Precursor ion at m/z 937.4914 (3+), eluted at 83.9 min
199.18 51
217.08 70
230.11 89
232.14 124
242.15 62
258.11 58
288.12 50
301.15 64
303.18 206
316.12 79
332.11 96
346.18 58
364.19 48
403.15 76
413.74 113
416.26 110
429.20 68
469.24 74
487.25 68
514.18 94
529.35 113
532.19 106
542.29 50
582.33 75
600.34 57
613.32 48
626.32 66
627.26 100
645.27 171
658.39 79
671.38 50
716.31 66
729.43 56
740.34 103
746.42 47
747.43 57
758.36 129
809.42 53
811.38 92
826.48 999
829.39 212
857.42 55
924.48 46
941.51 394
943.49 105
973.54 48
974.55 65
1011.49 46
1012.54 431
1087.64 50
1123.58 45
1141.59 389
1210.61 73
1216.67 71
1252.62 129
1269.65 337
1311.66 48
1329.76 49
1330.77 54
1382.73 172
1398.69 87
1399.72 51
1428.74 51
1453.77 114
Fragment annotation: 232.14 y2; 303.18 y3; 416.26 y4; 529.35 y5; 658.39 y6; 729.43 y7; 826.48 y8; 413.74 y8^2; 941.51 y9; 1012.54 y10; 1141.59 y11; 1269.65 y12; 1382.73 y13; 1453.77 y14; 217.08 b2; 332.11 b3; 403.15 b4; 532.19 b5; 645.27 b6; 758.36 b7; 829.39 b8; 1428.74 b14; 1123.58 y11-18; 1252.62 y12-17; 626.32 y12-18^2; 514.18 b5-18; 627.26 b6-18; 740.34 b7-18; 811.38 b8-18; 230.11 TQ internal; 242.15 LQ internal; 258.11 QE internal; 301.15 TQA internal; 316.12 EDA internal; 429.20 DAEL internal
Assignment: SEDAELLALSVTQALQEADPAELIAGR
Estimated confidence: 90%
Mass error: +6.3 ppm | Share of listed intensity explained: 77% | Bonds covered: 20 of 26 | Precursor neutral mass: 2809.452 Da | Stretches of unproven order: S1-E2, L9-Q13, G26-R27

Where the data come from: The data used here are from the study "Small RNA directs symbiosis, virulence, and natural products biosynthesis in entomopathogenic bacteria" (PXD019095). Organism of origin: Photorhabdus laumondii. The sample was digested using trypsin. Recorded on Q Exactive.